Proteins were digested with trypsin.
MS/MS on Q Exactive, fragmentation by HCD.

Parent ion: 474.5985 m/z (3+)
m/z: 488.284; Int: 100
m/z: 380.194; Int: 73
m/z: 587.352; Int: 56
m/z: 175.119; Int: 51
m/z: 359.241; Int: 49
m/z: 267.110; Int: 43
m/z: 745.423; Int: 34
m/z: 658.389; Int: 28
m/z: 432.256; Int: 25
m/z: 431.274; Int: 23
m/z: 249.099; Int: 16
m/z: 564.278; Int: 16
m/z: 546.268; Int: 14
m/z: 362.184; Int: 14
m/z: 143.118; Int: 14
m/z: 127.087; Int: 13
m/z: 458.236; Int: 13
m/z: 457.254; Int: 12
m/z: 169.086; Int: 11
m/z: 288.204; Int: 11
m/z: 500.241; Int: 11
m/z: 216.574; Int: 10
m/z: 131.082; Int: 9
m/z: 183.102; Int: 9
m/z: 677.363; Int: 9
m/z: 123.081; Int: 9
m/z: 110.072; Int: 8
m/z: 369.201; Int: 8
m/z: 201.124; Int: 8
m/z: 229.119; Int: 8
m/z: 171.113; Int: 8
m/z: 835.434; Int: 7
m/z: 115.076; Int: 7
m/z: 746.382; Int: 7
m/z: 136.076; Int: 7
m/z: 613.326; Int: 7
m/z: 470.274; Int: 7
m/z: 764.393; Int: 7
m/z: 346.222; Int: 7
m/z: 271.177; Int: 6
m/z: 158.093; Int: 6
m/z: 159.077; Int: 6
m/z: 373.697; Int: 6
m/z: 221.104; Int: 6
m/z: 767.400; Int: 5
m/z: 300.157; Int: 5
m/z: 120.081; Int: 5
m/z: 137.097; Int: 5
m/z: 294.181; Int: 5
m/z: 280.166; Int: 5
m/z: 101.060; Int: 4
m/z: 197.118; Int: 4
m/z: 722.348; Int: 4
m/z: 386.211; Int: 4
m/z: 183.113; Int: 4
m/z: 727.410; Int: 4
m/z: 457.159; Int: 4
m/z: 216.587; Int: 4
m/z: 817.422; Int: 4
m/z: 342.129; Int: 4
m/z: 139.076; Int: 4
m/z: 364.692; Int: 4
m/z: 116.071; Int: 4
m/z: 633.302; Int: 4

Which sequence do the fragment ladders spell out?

Charge 3+ and m/z 474.5985 put the neutral mass of the precursor at 1420.774 Da.

y ladder as read from the C-terminus, with water plus a proton (19.018) as the base:
y1 175.119: +156.101 = R
y2 288.204: +113.085 = L/I
y3 359.241: +71.037 = A
y4 488.284: +129.043 = E
y5 587.352: +99.068 = V
y6 658.389: +71.037 = A
y7 745.423: +87.034 = S
Step from the last y ion to MH+: 676.36 = a gap, not read here

b ladder, starting at 1.007 for a proton, read from the N-terminus:
b2 267.110: +266.103 = a gap that fits E + H (order open)
b3 380.194: +113.084 = L/I
b5 564.278: +184.084 = a gap that fits P + S (order open)
b6 677.363: +113.085 = L/I
b7 764.393: +87.030 = S
b8 835.434: +71.041 = A

From these steps alone: <gap 266.103>L<gap 184.084>LSAVEALR. Leu and Ile weigh the same, so both are written L.

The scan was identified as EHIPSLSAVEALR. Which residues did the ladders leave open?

266.103: EH, 266.102 by calculation
184.084: PS, 184.085 by calculation
The whole peptide comes to 1420.767 Da, against 1420.774 measured.

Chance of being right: 0.99
Peak assignments: 110.072 [imm. H], 131.082 [internal SA-CO], 143.118 [internal AV-CO], 158.093 [y1-NH3], 159.077 [internal SA], 171.113 [internal AV], 175.119 [y1], 183.113 [internal SL-H2O], 201.124 [internal SL], 229.119 [internal VE], 249.099 [b2-H2O], 267.110 [b2], 271.177 [y2-NH3], 288.204 [y2], 294.181 [y5++], 300.157 [internal AVE], 359.241 [y3], 362.184 [b3-H2O], 373.697 [b7-H2O++], 380.194 [b3], 470.274 [y4-H2O], 488.284 [y4], 546.268 [b5-H2O], 564.278 [b5], 587.352 [y5], 658.389 [y6], 677.363 [b6], 727.410 [y7-H2O], 745.423 [y7], 746.382 [b7-H2O], 764.393 [b7], 817.422 [b8-H2O], 835.434 [b8]